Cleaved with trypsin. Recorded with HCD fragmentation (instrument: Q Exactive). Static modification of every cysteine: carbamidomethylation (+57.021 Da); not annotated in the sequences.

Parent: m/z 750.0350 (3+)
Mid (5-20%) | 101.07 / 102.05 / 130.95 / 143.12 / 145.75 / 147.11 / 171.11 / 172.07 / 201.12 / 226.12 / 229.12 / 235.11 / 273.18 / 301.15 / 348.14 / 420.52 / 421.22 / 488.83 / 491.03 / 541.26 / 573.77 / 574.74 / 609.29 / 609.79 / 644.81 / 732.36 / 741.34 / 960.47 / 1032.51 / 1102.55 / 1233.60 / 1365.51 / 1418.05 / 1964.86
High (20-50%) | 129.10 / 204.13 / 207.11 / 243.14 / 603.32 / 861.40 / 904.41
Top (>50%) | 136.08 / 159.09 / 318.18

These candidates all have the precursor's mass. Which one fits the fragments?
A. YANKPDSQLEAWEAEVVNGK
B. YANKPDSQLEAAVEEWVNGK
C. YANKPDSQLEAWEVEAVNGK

Pick B, YANKPDSQLEAAVEEWVNGK.

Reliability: confident, 99%
Ion assignments: 101.07 [Imm-Q], 102.05 [Imm-E], 129.10 [y1-18], 136.08 [Imm-Y], 143.12 [AV-28 internal], 147.11 [y1], 159.09 [Imm-W], 171.11 [AV internal], 172.07 [NG internal], 201.12 [VE-28 internal], 204.13 [y2], 207.11 [a2], 229.12 [VE internal], 235.11 [b2], 243.14 [NK internal], 301.15 [y3-17], 318.18 [y3], 541.26 [PDSQL internal], 573.77 [b10^2+], 603.32 [y5], 609.29 [b11^2+], 644.81 [b12^2+], 732.36 [y6], 861.40 [y7], 904.41 [b8], 960.47 [y8], 1102.55 [y10]